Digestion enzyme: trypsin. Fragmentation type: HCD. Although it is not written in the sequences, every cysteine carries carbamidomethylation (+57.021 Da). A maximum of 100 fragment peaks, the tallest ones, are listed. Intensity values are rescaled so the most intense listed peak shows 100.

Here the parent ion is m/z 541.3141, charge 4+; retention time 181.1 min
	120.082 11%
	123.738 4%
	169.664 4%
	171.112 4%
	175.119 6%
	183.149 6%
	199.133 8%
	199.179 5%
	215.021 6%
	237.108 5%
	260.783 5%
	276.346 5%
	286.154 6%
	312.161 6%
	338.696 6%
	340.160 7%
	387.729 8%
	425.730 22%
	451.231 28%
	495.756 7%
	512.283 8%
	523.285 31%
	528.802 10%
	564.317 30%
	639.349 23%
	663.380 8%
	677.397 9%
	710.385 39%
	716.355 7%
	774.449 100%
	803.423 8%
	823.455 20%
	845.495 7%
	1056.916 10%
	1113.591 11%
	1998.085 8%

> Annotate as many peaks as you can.
y1 175.12, y3 451.23, y4 564.32, y5 677.40, y6 774.45, y6 2+ 387.73, y7 845.50, y9 2+ 528.80, y10 1113.59, b8 639.35, b9 710.39, b10 823.46, y2-H2O 286.15, a2 171.11, GPNA internal 340.16, imm F 120.08

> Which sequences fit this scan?
PTGGVGAVALLIGPNAPLIFER, 99%

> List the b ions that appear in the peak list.
b8, b9 and b10.

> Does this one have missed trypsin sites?
It has none.

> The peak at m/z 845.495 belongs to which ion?
The peak at m/z 845.495 is the ion y7, which here means the last 7 residues (APLIFER), charge 1+.

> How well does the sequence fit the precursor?
Theoretical m/z 541.3138; mass error +0.6 ppm.